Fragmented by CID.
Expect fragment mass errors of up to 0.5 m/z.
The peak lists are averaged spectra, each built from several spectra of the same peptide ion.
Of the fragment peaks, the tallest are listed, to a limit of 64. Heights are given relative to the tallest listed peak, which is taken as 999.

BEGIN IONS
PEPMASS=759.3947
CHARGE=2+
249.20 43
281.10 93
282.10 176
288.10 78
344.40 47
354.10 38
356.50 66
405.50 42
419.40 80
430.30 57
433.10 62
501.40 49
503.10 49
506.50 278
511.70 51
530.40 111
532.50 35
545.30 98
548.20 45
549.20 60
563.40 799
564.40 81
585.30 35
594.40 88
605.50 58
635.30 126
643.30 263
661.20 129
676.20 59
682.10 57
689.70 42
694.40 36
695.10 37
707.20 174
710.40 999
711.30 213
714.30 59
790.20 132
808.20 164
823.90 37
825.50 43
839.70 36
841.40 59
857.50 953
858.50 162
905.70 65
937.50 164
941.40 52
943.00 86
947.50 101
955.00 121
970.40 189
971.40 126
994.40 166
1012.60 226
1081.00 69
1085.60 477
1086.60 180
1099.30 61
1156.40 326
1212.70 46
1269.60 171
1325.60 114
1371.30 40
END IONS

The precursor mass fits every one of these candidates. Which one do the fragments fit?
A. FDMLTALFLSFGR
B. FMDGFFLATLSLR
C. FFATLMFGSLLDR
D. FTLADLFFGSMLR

D.

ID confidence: 0.99
Fragment ions:
* 249.20 = b2
* 288.10 = y2
* 419.40 = y3
* 433.10 = b4
* 506.50 = y4
* 530.40 = b5-18
* 545.30 = y5-18
* 548.20 = b5
* 563.40 = y5
* 564.40 = y5 13C
* 635.30 = y11^2+
* 643.30 = b6-18
* 661.20 = b6
* 710.40 = y6
* 711.30 = y6 13C
* 808.20 = b7
* 857.50 = y7
* 858.50 = y7 13C
* 937.50 = b8-18
* 970.40 = y8
* 971.40 = y8 13C
* 994.40 = b9-18
* 1012.60 = b9
* 1085.60 = y9
* 1086.60 = y9 13C
* 1156.40 = y10
* 1212.70 = b11-18
* 1269.60 = y11
* 1325.60 = b12-18